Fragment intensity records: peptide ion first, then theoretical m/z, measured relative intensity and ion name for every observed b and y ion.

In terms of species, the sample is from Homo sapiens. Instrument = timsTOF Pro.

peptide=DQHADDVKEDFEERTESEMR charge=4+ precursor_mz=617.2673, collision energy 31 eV
Masse 244.093, Int. 3679 [b2] / Masse 306.159, Int. 2695 [y2] / Masse 381.152, Int. 3523 [b3] / Masse 391.159, Int. 7202 [b7(2+)]
Masse 435.202, Int. 5908 [y3] / Masse 452.189, Int. 4353 [b4] / Masse 454.716, Int. 7148 [y7(2+)] / Masse 519.238, Int. 4197 [y8(2+)]
Masse 519.728, Int. 7202 [b9(2+)] / Masse 522.234, Int. 4404 [y4] / Masse 567.216, Int. 2849 [b5] / Masse 577.241, Int. 10000 [b10(2+)]
Masse 583.759, Int. 7305 [y9(2+)] / Masse 651.277, Int. 2590 [y5] / Masse 657.293, Int. 6787 [y10(2+)] / Masse 682.243, Int. 7046 [b6]
Masse 714.807, Int. 6323 [y11(2+)] / Masse 715.297, Int. 5234 [b12(2+)] / Masse 752.324, Int. 3315 [y6] / Masse 779.328, Int. 5801 [y12(2+)]
Masse 779.818, Int. 3264 [b13(2+)] / Masse 781.311, Int. 6841 [b7] / Masse 843.375, Int. 7148 [y13(2+)] / Masse 909.406, Int. 3523 [b8]

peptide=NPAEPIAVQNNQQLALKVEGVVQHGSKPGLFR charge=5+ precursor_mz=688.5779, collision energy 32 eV
Masse 412.183, Int. 5122 [b4] / Masse 499.780, Int. 10000 [y9(2+)] / Masse 509.235, Int. 5039 [b5] / Masse 589.346, Int. 1520 [y5]
Masse 622.320, Int. 4160 [b6] / Masse 693.357, Int. 4399 [b7] / Masse 804.473, Int. 4080 [y7] / Masse 861.494, Int. 4080 [y8]
Masse 998.553, Int. 4319 [y9] / Masse 1225.680, Int. 1680 [y11]

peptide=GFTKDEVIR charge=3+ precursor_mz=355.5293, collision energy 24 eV
Masse 288.203, Int. 4780 [y2] / Masse 306.145, Int. 3459 [b3] / Masse 380.222, Int. 7485 [y6(2+)] / Masse 387.271, Int. 5474 [y3]
Masse 516.314, Int. 8237 [y4] / Masse 631.341, Int. 10000 [y5] / Masse 678.309, Int. 2642 [b6] / Masse 759.436, Int. 5220 [y6]
Masse 860.484, Int. 6099 [y7]

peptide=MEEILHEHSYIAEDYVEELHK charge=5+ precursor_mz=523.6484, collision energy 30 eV
Masse 261.090, Int. 4600 [b2] / Masse 284.172, Int. 7812 [y2] / Masse 390.133, Int. 6353 [b3] / Masse 397.256, Int. 5620 [y3]
Masse 503.217, Int. 4307 [b4] / Masse 510.234, Int. 7080 [b8(2+)] / Masse 526.298, Int. 3870 [y4] / Masse 553.750, Int. 6206 [b9(2+)]
Masse 635.282, Int. 5693 [b10(2+)] / Masse 655.341, Int. 8906 [y5] / Masse 673.335, Int. 5986 [y11(2+)] / Masse 691.824, Int. 5767 [b11(2+)]
Masse 727.343, Int. 5767 [b12(2+)] / Masse 753.360, Int. 4670 [b6] / Masse 754.409, Int. 10000 [y6] / Masse 882.403, Int. 4307 [b7]
Masse 1032.500, Int. 1460 [y8] / Masse 1106.494, Int. 4890 [b9]

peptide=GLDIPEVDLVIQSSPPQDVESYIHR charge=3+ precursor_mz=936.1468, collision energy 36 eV
Masse 286.140, Int. 10000 [b3] / Masse 399.224, Int. 4458 [b4] / Masse 670.833, Int. 6265 [y11(2+)] / Masse 675.357, Int. 3013 [y5]
Masse 878.437, Int. 3313 [y15(2+)] / Masse 927.971, Int. 5781 [y16(2+)] / Masse 952.499, Int. 3313 [b9] / Masse 1051.567, Int. 1085 [b10]
Masse 1204.608, Int. 3494 [y21(2+)]

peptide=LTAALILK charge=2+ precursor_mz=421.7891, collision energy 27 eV
Masse 260.197, Int. 2045 [y2] / Masse 286.176, Int. 3354 [b3] / Masse 357.213, Int. 3450 [b4] / Masse 373.281, Int. 1790 [y3]
Masse 470.297, Int. 2683 [b5] / Masse 486.365, Int. 2268 [y4] / Masse 557.402, Int. 2333 [y5] / Masse 583.381, Int. 1470 [b6]
Masse 628.439, Int. 2365 [y6] / Masse 729.487, Int. 10000 [y7]

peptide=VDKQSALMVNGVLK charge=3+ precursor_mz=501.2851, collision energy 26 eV
Masse 260.197, Int. 9741 [y2] / Masse 416.287, Int. 8350 [y4] / Masse 471.256, Int. 8521 [b4] / Masse 530.330, Int. 9478 [y5]
Masse 558.288, Int. 2000 [b5] / Masse 629.325, Int. 10000 [b6] / Masse 629.398, Int. 9219 [y6] / Masse 644.376, Int. 2261 [y12(2+)]
Masse 742.409, Int. 5566 [b7] / Masse 760.439, Int. 5654 [y7] / Masse 873.523, Int. 3740 [y8]

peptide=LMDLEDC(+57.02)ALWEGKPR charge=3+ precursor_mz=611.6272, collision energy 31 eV
Masse 245.132, Int. 5151 [b2] / Masse 360.159, Int. 3772 [b3] / Masse 386.709, Int. 5029 [y6(2+)] / Masse 400.267, Int. 3892 [y3]
Masse 443.251, Int. 8442 [y7(2+)] / Masse 457.288, Int. 8022 [y4] / Masse 558.785, Int. 3293 [y9(2+)] / Masse 586.331, Int. 3293 [y5]
Masse 616.298, Int. 4551 [y10(2+)] / Masse 680.819, Int. 8203 [y11(2+)] / Masse 737.361, Int. 5449 [y12(2+)] / Masse 772.410, Int. 6167 [y6]
Masse 794.875, Int. 10000 [y13(2+)] / Masse 860.395, Int. 3594 [y14(2+)] / Masse 885.494, Int. 4851 [y7] / Masse 948.380, Int. 3113 [b8]
Masse 956.531, Int. 5630 [y8] / Masse 1061.464, Int. 3354 [b9] / Masse 1116.562, Int. 3474 [y9] / Masse 1231.589, Int. 2096 [y10]
Masse 1360.631, Int. 2754 [y11]

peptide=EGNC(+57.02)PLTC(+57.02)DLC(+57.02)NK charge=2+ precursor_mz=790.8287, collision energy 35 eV
Masse 301.114, Int. 10000 [b3] / Masse 421.186, Int. 6260 [y3] / Masse 461.145, Int. 8691 [b4] / Masse 534.270, Int. 5420 [y4]
Masse 558.198, Int. 4485 [b5] / Masse 671.282, Int. 4673 [b6] / Masse 809.328, Int. 5049 [y6] / Masse 910.376, Int. 2898 [y7]
Masse 1047.387, Int. 5327 [b9] / Masse 1120.513, Int. 6074 [y9]

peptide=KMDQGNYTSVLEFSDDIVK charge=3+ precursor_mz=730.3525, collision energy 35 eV
Masse 246.181, Int. 3262 [y2] / Masse 260.143, Int. 4836 [b2] / Masse 337.650, Int. 5220 [b6(2+)] / Masse 359.265, Int. 2935 [y3]
Masse 375.170, Int. 2935 [b3] / Masse 419.182, Int. 5220 [b7(2+)] / Masse 469.705, Int. 3586 [b8(2+)] / Masse 474.292, Int. 6846 [y4]
Masse 503.228, Int. 2391 [b4] / Masse 513.221, Int. 3750 [b9(2+)] / Masse 533.277, Int. 3423 [y9(2+)] / Masse 560.250, Int. 6143 [b5]
Masse 562.756, Int. 4565 [b10(2+)] / Masse 589.319, Int. 598 [y5] / Masse 619.298, Int. 4294 [b11(2+)] / Masse 674.293, Int. 5869 [b6]
Masse 676.351, Int. 10000 [y6] / Masse 823.420, Int. 7935 [y7] / Masse 837.356, Int. 7393 [b7] / Masse 938.404, Int. 5815 [b8]
Masse 952.462, Int. 3369 [y8] / Masse 965.457, Int. 544 [y17(2+)] / Masse 972.438, Int. 544 [b17(2+)] / Masse 1025.436, Int. 5542 [b9]
Masse 1065.546, Int. 1522 [y9] / Masse 1124.504, Int. 3206 [b10] / Masse 1164.615, Int. 2391 [y10] / Masse 1237.588, Int. 3750 [b11]
Masse 1251.647, Int. 2500 [y11] / Masse 1366.631, Int. 3586 [b12]

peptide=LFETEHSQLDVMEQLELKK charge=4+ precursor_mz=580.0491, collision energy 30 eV
Masse 261.160, Int. 10000 [b2] / Masse 275.208, Int. 5195 [y2] / Masse 379.742, Int. 8818 [y6(2+)] / Masse 388.292, Int. 7246 [y3]
Masse 390.202, Int. 2284 [b3] / Masse 509.784, Int. 5195 [y8(2+)] / Masse 517.334, Int. 9292 [y4] / Masse 543.267, Int. 4094 [b9(2+)]
Masse 630.419, Int. 8267 [y5] / Masse 650.314, Int. 6299 [b11(2+)] / Masse 758.477, Int. 4802 [y6] / Masse 844.384, Int. 6694 [b7]
Masse 849.448, Int. 8423 [y14(2+)] / Masse 887.520, Int. 8267 [y7] / Masse 964.493, Int. 4094 [y16(2+)] / Masse 1018.560, Int. 6064 [y8]
Masse 1029.015, Int. 6455 [y17(2+)] / Masse 1200.553, Int. 2047 [b10]

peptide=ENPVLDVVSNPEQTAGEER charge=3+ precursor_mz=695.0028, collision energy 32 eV
Masse 244.093, Int. 10000 [b2] / Masse 341.146, Int. 2913 [b3] / Masse 440.214, Int. 4253 [b4] / Masse 490.226, Int. 9922 [y4]
Masse 508.736, Int. 9844 [y9(2+)] / Masse 553.298, Int. 3464 [b5] / Masse 561.263, Int. 2834 [y5] / Masse 565.757, Int. 6694 [y10(2+)]
Masse 662.310, Int. 5195 [y6] / Masse 668.325, Int. 5117 [b6] / Masse 767.393, Int. 7246 [b7] / Masse 790.369, Int. 9766 [y7]
Masse 822.397, Int. 7007 [y15(2+)] / Masse 866.462, Int. 5117 [b8] / Masse 919.412, Int. 2834 [y8] / Masse 953.494, Int. 3386 [b9]
Masse 1016.464, Int. 5591 [y9] / Masse 1067.537, Int. 8032 [b10] / Masse 1130.507, Int. 2362 [y10] / Masse 1217.539, Int. 7876 [y11]

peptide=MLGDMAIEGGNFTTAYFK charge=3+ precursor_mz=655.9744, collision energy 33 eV
Masse 245.132, Int. 3334 [b2] / Masse 294.181, Int. 10000 [y2] / Masse 417.180, Int. 3674 [b4] / Masse 457.245, Int. 3674 [y3]
Masse 496.248, Int. 9320 [y8(2+)] / Masse 528.282, Int. 8980 [y4] / Masse 548.221, Int. 2925 [b5] / Masse 617.791, Int. 8167 [y11(2+)]
Masse 619.258, Int. 7214 [b6] / Masse 629.329, Int. 8234 [y5] / Masse 730.377, Int. 5443 [y6] / Masse 732.342, Int. 3741 [b7]
Masse 861.384, Int. 4287 [b8] / Masse 877.445, Int. 3811 [y7] / Masse 991.488, Int. 3674 [y8] / Masse 1048.510, Int. 2925 [y9]
Masse 1089.470, Int. 7621 [b11] / Masse 1105.531, Int. 3877 [y10] / Masse 1234.574, Int. 4217 [y11] / Masse 1418.695, Int. 3877 [y13]